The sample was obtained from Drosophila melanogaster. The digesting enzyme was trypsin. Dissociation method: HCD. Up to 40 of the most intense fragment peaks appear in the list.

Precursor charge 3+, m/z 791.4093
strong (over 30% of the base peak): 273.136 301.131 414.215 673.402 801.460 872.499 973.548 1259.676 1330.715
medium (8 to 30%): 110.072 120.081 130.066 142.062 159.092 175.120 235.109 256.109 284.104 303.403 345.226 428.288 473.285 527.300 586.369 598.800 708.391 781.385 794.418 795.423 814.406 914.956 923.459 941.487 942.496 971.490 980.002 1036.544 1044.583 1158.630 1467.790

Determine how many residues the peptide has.
A total of 21 residues.

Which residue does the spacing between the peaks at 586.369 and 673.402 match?
The gap equals 87.033 and corresponds to serine (S), which has a residue mass of 87.032.

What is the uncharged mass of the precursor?
2371.206 Da, found by subtracting 1.00728 from the m/z and multiplying the difference by 3.

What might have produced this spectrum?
{"NWLLFAC[Carbamidomethyl]HATNATAQSIQGLR": 0.99}

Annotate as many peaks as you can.
110.072 is immonium H | 120.081 is immonium F | 159.092 is immonium W | 175.120 is y1 | 273.136 is a2 | 284.104 is b2-NH3 | 301.131 is b2 | 345.226 is y3 | 414.215 is b3 | 473.285 is y4 | 527.300 is b4 | 586.369 is y5 | 673.402 is y6 | 801.460 is y7 | 814.406 is y15++ | 872.499 is y8 | 923.459 is y17++ | 971.490 is y18-NH3++ | 973.548 is y9 | 980.002 is y18++ | 1036.544 is y19++ | 1044.583 is y10 | 1158.630 is y11 | 1259.676 is y12 | 1330.715 is y13

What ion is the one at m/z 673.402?
The ion at m/z 673.402 is y6, corresponding to the last 6 residues (SIQGLR), charge 1+.

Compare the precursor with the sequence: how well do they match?
The deviation from the calculated m/z of 791.4025 is +8.7 ppm.

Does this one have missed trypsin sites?
Count: 0.